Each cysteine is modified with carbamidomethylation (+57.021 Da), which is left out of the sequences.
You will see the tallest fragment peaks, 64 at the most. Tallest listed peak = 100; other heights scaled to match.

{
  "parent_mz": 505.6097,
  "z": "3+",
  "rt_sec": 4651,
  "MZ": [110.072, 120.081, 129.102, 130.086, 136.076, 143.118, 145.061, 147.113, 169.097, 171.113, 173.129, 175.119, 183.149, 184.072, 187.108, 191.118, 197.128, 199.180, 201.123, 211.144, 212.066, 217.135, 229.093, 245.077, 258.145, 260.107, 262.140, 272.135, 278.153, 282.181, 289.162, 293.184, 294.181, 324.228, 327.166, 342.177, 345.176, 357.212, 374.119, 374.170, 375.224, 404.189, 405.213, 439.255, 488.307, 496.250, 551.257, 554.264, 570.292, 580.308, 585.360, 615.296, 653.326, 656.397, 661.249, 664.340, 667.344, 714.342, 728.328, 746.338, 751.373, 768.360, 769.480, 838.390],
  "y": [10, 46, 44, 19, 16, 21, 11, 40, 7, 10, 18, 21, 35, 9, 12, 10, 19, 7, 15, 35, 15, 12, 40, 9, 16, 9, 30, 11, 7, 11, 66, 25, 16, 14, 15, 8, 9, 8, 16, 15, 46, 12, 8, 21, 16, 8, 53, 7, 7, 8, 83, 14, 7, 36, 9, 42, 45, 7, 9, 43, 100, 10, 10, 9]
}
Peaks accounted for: 585.360: y5; 375.224: y3; 129.102: y1-H2O; 746.338: b6; 147.113: y1; 656.397: y6; 262.140: y2; 293.184: y5²⁺; 439.255: PILD internal; 130.086: y1-NH3; 488.307: y4; 374.119: DEE internal; 324.228: PIL internal; 615.296: b5; 282.181: IAP internal; 769.480: y7; 728.328: b6-H2O; 357.212: b3
Best hit: LKDEEMIAPILDK
Match confidence: 99%
Modifications: none | Precursor mass error: +0.7 ppm | Explained intensity: 36% | Cleavages seen: 9 of 12 | Measured neutral mass: 1513.807 Da | Stretches of unproven order: L1-D3

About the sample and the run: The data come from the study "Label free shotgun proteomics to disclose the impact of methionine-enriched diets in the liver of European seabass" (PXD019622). The sample originates from Dicentrarchus labrax. Recorded for this sample: material: liver; time: 85 days of feeding. Digest: trypsin. Tandem mass spectra were obtained on Q Exactive.